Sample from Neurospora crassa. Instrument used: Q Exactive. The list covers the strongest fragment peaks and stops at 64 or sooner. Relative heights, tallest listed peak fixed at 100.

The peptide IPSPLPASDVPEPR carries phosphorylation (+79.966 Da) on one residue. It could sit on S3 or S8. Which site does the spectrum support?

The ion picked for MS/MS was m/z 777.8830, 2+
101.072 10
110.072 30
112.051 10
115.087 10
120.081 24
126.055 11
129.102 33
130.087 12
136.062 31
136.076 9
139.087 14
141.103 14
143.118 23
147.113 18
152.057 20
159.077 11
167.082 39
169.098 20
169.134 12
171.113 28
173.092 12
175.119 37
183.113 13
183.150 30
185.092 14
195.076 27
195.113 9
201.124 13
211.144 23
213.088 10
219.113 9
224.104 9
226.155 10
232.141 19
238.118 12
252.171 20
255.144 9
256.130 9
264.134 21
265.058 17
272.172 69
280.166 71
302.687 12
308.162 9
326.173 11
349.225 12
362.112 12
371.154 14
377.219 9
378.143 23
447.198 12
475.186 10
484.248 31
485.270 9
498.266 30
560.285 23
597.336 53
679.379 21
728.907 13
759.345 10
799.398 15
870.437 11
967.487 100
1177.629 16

A fit to b3 at 378.143, y9^2+ at 484.248 and y9 at 967.487 is obtained with S3 and not with S8. site: S3 | peptide: IPS[Phospho]PLPASDVPEPR.

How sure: 0.99
Fragment annotation:
175.119  y1 +R
272.172  y2 +P
498.266  y4 +PE
597.336  y5 +V
799.398  y7 +SD
870.437  y8 +A
967.487  y9 +P
484.248  y9^2+
1177.629  y11 +PL
211.144  b2 +IP
378.143  b3 +S[Phospho]
255.144  y2-NH3
280.166  b3-H3PO4
377.219  b4-H3PO4
183.150  a2
141.103  int PA-CO
159.077  int AS
169.098  int PA
238.118  int PAS-H2O
256.130  int PAS
265.058  int PS[Phospho]
308.162  int VPE-H2O
326.173  int VPE
362.112  int PS[Phospho]P
371.154  int PASD